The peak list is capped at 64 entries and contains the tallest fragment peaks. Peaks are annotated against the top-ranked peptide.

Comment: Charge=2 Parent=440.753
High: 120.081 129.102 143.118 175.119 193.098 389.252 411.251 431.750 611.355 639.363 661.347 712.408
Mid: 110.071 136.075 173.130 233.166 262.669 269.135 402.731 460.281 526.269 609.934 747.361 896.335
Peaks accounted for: 110.071 = immonium H, 175.119 = y1, 411.251 = y3, 431.750 = parent-H2O^2, 526.269 = y4, 639.363 = y5
Top hit: QILDVHR (95%)
Modified residues: none | Calculated mass: 879.4926 Da | Share of listed intensity explained: 29% | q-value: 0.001 | Protein match: Precorrin-2 C(20)-methyltransferase (cobI, A0A4P9CBA9) | Protein positions: 166-172 | Species: Eubacterium maltosivorans

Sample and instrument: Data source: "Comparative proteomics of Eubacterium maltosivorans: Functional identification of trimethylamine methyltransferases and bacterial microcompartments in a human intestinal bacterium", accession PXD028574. organism=Eubacterium maltosivorans. Recorded for this sample: material: cells; medium: basal medium with 2.5 g/L peptone and 2.5 g/L yeast extract; treatment: carnitine; dose: 20 mM; time: late exponential phase. Peptides were generated by digestion with trypsin. Tandem mass spectra were obtained on Orbitrap Exploris 480 by means of HCD fragmentation.